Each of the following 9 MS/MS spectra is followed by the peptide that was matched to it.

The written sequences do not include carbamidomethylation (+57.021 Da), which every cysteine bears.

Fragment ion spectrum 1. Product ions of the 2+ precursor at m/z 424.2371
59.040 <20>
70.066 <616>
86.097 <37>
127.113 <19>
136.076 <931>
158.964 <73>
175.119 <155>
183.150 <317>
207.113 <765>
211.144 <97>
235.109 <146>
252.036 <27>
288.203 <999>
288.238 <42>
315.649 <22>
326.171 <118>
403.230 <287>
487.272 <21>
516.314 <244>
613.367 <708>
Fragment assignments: 175.119 [y(1)], 288.203 [y(2)], 403.230 [y(3)], 516.314 [y(4)], 613.367 [y(5)], 235.109 [b(2)], 207.113 [a(2)], 183.150 [internal PL-CO], 211.144 [internal PL], 326.171 [internal PLD], 70.066 [imm(P)], 86.097 [imm(L/I)], 136.076 [imm(Y)]
Candidates, best first:
* YAPLDLR, probability 0.99
Precursor mass error: -0.4 ppm | Matched intensity: 96% | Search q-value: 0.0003 | Neutral mass: 846.460 Da | Residues whose order the peaks leave open: Y1-A2

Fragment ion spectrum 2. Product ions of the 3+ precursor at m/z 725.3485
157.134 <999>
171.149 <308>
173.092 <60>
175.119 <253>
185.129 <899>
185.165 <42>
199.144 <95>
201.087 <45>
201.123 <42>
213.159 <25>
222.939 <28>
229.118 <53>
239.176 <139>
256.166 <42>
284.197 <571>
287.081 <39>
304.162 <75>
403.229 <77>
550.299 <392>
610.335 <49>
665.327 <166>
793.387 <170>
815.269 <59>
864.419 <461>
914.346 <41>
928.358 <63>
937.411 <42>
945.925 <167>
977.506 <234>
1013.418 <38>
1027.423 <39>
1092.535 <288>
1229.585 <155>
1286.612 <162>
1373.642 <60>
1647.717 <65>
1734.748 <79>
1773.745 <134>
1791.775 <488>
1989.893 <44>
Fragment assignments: 175.119 [y(1)], 304.162 [y(2)], 403.229 [y(3)], 550.299 [y(4)], 665.327 [y(5)], 793.387 [y(6)], 864.419 [y(7)], 977.506 [y(8)], 1092.535 [y(9)], 1229.585 [y(10)], 1286.612 [y(11)], 1373.642 [y(12)], 1647.717 [y(14)], 1734.748 [y(15)], 1791.775 [y(16)], 945.925 [y(17)²⁺], 1989.893 [y(18)], 185.129 [b(2)], 284.197 [b(3)], 937.411 [y(17)-NH3²⁺], 157.134 [a(2)], 171.149 [internal VV-CO], 185.165 [internal IV-CO], 199.144 [internal VV], 201.123 [internal DI-CO], 213.159 [internal IV], 229.118 [internal DI], 256.166 [internal VVG]
Candidates, best first:
* AIVVGSCNSGHDIAQDFVER, probability 0.99
Precursor mass error: +0.7 ppm | Matched intensity: 90% | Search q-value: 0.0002 | Neutral mass: 2173.024 Da | Residues whose order the peaks leave open: A1-I2, C7-N8

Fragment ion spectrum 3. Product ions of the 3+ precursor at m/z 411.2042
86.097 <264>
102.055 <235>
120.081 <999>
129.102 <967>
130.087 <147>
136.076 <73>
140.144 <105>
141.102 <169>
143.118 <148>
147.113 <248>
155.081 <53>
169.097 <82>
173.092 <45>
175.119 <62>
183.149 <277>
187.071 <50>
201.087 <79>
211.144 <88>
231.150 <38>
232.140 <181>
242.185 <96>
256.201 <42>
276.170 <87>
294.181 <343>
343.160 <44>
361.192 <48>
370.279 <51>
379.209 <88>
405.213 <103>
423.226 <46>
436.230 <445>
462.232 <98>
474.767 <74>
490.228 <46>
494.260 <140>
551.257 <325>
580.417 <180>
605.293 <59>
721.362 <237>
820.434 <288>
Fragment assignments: 147.113 [y(1)], 294.181 [y(2)], 423.226 [y(3)], 494.260 [y(4)], 276.170 [b(2)], 462.232 [b(4)], 129.102 [y(1)-H2O], 130.087 [y(1)-NH3], 405.213 [y(3)-H2O], 605.293 [y(5)-H2O], 102.055 [imm(E)], 120.081 [imm(F)]
Candidates, best first:
* FKADFEAEFK, probability 0.99
Precursor mass error: -1.1 ppm | Matched intensity: 49% | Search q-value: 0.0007 | Neutral mass: 1230.591 Da | Residues whose order the peaks leave open: F1-K2, A3-D4, F5-E6

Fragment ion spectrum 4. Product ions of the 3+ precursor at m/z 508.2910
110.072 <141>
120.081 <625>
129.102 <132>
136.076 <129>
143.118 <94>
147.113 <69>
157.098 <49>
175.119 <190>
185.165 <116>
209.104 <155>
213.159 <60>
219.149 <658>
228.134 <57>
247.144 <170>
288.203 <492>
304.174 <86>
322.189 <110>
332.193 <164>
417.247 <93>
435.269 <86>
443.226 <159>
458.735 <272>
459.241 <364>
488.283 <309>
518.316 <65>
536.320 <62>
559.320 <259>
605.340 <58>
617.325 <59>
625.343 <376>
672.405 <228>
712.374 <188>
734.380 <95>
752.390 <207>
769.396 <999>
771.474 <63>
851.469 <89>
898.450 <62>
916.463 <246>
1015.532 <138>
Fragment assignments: 147.113 [y(1)], 332.193 [y(3)], 559.320 [y(5)], 672.405 [y(6)], 771.474 [y(7)], 209.104 [b(2)], 322.189 [b(3)], 435.269 [b(4)], 536.320 [b(5)], 752.390 [b(7)], 851.469 [b(8)], 129.102 [y(1)-H2O], 443.226 [y(4)-NH3], 304.174 [b(3)-H2O], 605.340 [b(6)-H2O], 734.380 [b(7)-H2O], 110.072 [imm(H)]
Candidates, best first:
* HALLTSEVLVQGQK, probability 0.99
Precursor mass error: -0.2 ppm | Matched intensity: 27% | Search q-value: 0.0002 | Neutral mass: 1521.851 Da | Residues whose order the peaks leave open: H1-A2, S6-E7, V10-Q11, G12-Q13

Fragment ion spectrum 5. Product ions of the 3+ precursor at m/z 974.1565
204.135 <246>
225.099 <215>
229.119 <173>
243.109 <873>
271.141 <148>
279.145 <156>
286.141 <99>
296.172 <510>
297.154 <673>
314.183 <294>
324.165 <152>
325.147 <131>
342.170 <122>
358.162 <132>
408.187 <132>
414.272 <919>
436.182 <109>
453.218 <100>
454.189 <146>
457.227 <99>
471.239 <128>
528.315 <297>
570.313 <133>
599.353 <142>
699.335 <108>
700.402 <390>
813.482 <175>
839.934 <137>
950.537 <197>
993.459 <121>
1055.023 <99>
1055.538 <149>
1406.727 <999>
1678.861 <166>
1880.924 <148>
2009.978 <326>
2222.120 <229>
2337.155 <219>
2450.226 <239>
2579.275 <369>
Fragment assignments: 204.135 [y(2)], 414.272 [y(4)], 528.315 [y(5)], 599.353 [y(6)], 700.402 [y(7)], 813.482 [y(8)], 950.537 [y(9)], 1406.727 [y(13)], 1678.861 [y(16)], 839.934 [y(16)²⁺], 1880.924 [y(18)], 2009.978 [y(19)], 1055.023 [y(20)²⁺], 2222.120 [y(21)], 2337.155 [y(22)], 2450.226 [y(23)], 2579.275 [y(24)], 243.109 [b(3)], 342.170 [b(4)], 699.335 [b(7)], 225.099 [b(3)-H2O], 324.165 [b(4)-H2O], 325.147 [b(4)-NH3], 454.189 [b(5)-NH3], 314.183 [a(4)], 229.119 [internal VE], 271.141 [internal NGV], 286.141 [internal GVE], 358.162 [internal ELD], 457.227 [internal VELD]
Candidates, best first:
* ANGVELDLVESDGSKPTEEHLTANPLGK, probability 0.99
Precursor mass error: +0.5 ppm | Matched intensity: 78% | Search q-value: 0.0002 | Neutral mass: 2919.448 Da | Residues whose order the peaks leave open: A1-G3, S11-D12, G13-K15, P16-E19, P25-L26, G27-K28

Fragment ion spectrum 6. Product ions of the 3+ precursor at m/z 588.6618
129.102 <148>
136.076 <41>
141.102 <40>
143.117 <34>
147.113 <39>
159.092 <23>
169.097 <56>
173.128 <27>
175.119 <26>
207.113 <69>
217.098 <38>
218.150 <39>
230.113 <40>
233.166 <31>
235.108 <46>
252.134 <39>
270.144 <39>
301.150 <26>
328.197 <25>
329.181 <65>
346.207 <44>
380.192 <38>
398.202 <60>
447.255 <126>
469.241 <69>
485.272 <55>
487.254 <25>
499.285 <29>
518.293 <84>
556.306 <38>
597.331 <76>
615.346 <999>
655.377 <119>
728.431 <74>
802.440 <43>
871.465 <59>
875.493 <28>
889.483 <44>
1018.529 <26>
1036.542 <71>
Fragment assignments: 147.113 [y(1)], 218.150 [y(2)], 346.207 [y(3)], 447.255 [y(4)], 518.293 [y(5)], 615.346 [y(6)], 728.431 [y(7)], 875.493 [y(8)], 499.285 [b(5)], 556.306 [b(6)], 655.377 [b(7)], 328.197 [b(7)²⁺], 802.440 [b(8)], 889.483 [b(9)], 1036.542 [b(10)], 129.102 [y(1)-H2O], 329.181 [y(3)-NH3], 597.331 [y(6)-H2O], 141.102 [b(3)-H2O²⁺], 270.144 [b(6)-NH3²⁺], 871.465 [b(9)-H2O], 1018.529 [b(10)-H2O], 143.117 [a(2)], 169.097 [internal PA], 207.113 [internal FS-CO], 217.098 [internal FS-H2O], 230.113 [internal TQ], 235.108 [internal FS], 301.150 [internal ATQ], 398.202 [internal PATQ], 469.241 [internal PATQA]
Candidates, best first:
* GLKAEGVFSFLPATQAK, probability 0.99
Precursor mass error: +1.0 ppm | Matched intensity: 90% | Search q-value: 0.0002 | Neutral mass: 1762.964 Da | Residues whose order the peaks leave open: G1-E5

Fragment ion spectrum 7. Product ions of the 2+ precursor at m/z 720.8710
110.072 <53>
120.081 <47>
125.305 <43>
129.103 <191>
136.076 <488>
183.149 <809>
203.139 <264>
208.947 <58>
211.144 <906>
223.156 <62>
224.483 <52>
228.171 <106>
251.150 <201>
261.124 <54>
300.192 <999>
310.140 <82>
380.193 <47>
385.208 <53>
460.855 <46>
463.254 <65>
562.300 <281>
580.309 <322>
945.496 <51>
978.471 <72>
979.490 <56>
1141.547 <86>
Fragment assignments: 203.139 [y(2)], 300.192 [y(3)], 463.254 [y(4)], 251.150 [b(2)], 380.193 [b(3)], 580.309 [b(5)], 1141.547 [b(10)], 562.300 [b(5)-H2O], 223.156 [a(2)], 183.149 [internal LP-CO], 211.144 [internal LP], 261.124 [internal YP], 110.072 [imm(H)], 136.076 [imm(Y)]
Candidates, best first:
* HLESLPETAYPLA, probability 0.99
Precursor mass error: -1.5 ppm | Matched intensity: 84% | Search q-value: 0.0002 | Neutral mass: 1439.727 Da | Residues whose order the peaks leave open: H1-L2, S4-L5, P6-A9, L12-A13

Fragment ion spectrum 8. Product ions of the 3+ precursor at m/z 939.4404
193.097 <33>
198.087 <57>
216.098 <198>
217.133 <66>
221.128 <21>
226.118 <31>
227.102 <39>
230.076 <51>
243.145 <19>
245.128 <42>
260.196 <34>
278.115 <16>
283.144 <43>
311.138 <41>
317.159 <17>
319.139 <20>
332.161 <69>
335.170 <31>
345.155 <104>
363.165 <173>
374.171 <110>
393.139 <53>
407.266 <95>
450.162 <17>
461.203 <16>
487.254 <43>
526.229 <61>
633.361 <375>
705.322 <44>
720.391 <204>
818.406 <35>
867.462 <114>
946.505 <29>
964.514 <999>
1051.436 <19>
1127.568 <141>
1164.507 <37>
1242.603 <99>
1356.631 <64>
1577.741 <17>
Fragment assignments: 260.196 [y(2)], 407.266 [y(3)], 633.361 [y(5)], 720.391 [y(6)], 867.462 [y(7)], 964.514 [y(8)], 1127.568 [y(9)], 1242.603 [y(10)], 216.098 [b(2)], 363.165 [b(3)], 526.229 [b(4)], 946.505 [y(8)-H2O], 198.087 [b(2)-H2O], 345.155 [b(3)-H2O], 335.170 [a(3)], 217.133 [internal PF-CO], 227.102 [internal PE], 230.076 [internal ND], 243.145 [internal NK], 245.128 [internal PF], 278.115 [internal YN], 283.144 [internal FY-CO], 311.138 [internal FY], 332.161 [internal PFS], 374.171 [internal PEF], 393.139 [internal YND], 450.162 [internal GYND], 461.203 [internal FSPE], 487.254 [internal PEFL], 705.322 [internal PFSPEF]
Candidates, best first:
* NTFYLNKTEEGYNDYPFSPEFLK, probability 0.99
Precursor mass error: -0.8 ppm | Matched intensity: 92% | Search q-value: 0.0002 | Neutral mass: 2815.299 Da | Residues whose order the peaks leave open: N1-T2, L5-N13, P19-E20, L22-K23

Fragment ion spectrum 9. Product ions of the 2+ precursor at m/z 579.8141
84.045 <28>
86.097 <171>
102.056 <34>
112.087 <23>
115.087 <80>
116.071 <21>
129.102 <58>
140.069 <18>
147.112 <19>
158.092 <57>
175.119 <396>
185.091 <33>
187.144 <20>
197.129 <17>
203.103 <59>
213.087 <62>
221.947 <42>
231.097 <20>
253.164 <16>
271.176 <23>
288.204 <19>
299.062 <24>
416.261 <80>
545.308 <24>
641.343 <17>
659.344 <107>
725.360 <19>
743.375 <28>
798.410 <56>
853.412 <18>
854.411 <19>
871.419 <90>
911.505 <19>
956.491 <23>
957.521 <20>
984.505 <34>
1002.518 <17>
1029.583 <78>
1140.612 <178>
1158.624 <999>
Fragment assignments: 175.119 [y(1)], 288.204 [y(2)], 416.261 [y(3)], 545.308 [y(4)], 659.344 [y(5)], 1029.583 [y(8)], 231.097 [b(2)], 743.375 [b(6)], 871.419 [b(7)], 984.505 [b(8)], 158.092 [y(1)-NH3], 271.176 [y(2)-NH3], 641.343 [y(5)-H2O], 798.410 [y(6)-NH3], 911.505 [y(7)-NH3], 213.087 [b(2)-H2O], 725.360 [b(6)-H2O], 853.412 [b(7)-H2O], 854.411 [b(7)-NH3], 102.056 [a(1)], 203.103 [a(2)], 1158.624 [p], 84.045 [imm(E-H2O)], 86.097 [imm(L/I)], 112.087 [imm(R-NH3)]
Candidates, best first:
* ETLRNEQIR, probability 0.99
Precursor mass error: -1.4 ppm | Matched intensity: 81% | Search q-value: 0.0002 | Neutral mass: 1157.614 Da | Residues whose order the peaks leave open: L3-R4

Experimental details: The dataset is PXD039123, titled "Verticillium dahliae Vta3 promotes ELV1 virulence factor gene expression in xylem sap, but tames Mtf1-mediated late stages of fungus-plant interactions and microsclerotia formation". The sample is from Verticillium dahliae JR2. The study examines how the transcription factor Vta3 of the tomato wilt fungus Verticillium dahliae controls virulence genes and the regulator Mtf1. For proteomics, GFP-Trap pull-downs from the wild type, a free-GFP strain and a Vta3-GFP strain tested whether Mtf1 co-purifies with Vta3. Digestion was done with trypsin. Data acquired on Q Exactive HF. Multiply charged fragments may be listed at their singly charged m/z, since the data were charge-deconvoluted.